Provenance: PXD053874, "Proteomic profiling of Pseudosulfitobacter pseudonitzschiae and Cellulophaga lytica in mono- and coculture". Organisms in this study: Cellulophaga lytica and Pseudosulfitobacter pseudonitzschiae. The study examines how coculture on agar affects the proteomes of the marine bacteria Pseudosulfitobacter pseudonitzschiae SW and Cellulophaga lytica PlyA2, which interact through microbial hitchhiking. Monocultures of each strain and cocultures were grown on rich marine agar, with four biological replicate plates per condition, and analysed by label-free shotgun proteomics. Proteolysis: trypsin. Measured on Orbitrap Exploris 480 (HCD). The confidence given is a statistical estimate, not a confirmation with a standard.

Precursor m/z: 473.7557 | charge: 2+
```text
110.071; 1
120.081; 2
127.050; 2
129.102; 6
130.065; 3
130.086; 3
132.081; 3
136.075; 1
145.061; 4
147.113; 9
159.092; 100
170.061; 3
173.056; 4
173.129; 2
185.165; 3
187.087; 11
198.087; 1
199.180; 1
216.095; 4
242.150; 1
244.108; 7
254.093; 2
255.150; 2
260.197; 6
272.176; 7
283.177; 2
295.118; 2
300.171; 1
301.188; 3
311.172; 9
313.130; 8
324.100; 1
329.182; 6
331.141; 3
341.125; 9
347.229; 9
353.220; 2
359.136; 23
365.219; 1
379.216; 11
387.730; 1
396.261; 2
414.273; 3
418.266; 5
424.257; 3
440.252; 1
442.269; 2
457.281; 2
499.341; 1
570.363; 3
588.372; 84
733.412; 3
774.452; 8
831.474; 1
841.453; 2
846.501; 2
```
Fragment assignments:
147.113 → y1 +K
260.197 → y2 +I
347.229 → y3 +S
418.266 → y4 +A
588.372 → y6 +IG
774.452 → y7 +W
387.730 → y7 2+
831.474 → y8 +G
173.056 → b2 +DG
359.136 → b3 +W
129.102 → y1-H2O
130.086 → y1-NH3
457.281 → y5-H2O
570.363 → y6-H2O
379.216 → y7-NH3 2+
341.125 → b3-H2O
145.061 → a2
331.141 → a3
242.150 → IGA internal
244.108 → GW internal
272.176 → WI-CO internal
300.171 → WI internal
329.182 → IGAS internal
159.092 → W immonium
Possible peptides:
1. DGWIGASIK (0.99)
Monoisotopic mass: 945.4920 Da; Cleavages seen: 7 of 8; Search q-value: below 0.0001; From protein: Conserved repeat domain protein (Celly_3091, F0RDG6); Taxon: Cellulophaga lytica; Observed mass: 945.497 Da; Order taken from the database: I4-G5